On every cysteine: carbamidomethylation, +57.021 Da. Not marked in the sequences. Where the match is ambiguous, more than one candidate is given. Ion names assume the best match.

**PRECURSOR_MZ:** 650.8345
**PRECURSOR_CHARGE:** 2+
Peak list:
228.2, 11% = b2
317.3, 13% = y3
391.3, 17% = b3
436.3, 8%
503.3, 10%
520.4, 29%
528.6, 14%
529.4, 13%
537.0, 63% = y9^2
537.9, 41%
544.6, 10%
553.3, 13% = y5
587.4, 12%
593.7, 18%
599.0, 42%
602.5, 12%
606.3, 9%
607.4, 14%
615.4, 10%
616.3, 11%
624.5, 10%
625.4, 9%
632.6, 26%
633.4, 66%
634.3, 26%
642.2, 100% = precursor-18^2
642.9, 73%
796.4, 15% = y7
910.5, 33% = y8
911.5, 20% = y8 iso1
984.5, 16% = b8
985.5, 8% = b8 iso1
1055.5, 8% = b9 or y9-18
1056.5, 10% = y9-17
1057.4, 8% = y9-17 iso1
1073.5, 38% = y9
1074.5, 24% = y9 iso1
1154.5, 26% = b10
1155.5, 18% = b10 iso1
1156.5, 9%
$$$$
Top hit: NLYNNEHVAVK - near certain, 99%
PTMs: none; Chemical formula: C57H89N17O18; Calculated mass: 1299.6571 Da; Precursor error: -2.1 ppm; Backbone bonds with an ion: 6 of 10; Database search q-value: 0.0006; Order not fixed by the main ion series: N1-L2, N5-E6, H7-V8, A9-V10

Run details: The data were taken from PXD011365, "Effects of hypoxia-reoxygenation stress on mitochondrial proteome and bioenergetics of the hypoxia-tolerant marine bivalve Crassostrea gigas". The sample under study is from Magallana gigas. Sample conditions: material: gill mitochondria; extract: phosphoprotein-enriched mitochondrial proteins. Proteolysis: trypsin. Fragment m/z values are accurate only to about 0.5.